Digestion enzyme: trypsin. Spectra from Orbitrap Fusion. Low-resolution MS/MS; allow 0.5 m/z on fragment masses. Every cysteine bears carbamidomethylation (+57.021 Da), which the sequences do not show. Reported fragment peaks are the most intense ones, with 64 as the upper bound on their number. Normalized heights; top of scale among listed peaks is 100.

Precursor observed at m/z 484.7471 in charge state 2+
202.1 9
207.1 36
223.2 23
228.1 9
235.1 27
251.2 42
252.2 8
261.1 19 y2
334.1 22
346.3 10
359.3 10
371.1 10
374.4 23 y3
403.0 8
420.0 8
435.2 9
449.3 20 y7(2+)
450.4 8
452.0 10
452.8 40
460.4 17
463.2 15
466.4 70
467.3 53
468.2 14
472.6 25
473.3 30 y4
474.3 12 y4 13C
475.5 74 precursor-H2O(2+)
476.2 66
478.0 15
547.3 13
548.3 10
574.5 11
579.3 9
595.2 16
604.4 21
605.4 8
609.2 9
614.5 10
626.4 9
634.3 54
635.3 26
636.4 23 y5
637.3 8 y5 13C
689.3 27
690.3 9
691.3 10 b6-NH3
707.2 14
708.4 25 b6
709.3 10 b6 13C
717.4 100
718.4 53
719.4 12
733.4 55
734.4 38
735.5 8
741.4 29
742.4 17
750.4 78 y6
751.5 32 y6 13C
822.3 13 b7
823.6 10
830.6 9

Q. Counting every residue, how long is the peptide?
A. It contains 8 residues.

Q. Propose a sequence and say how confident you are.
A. AM(ox)NYVINK 0.99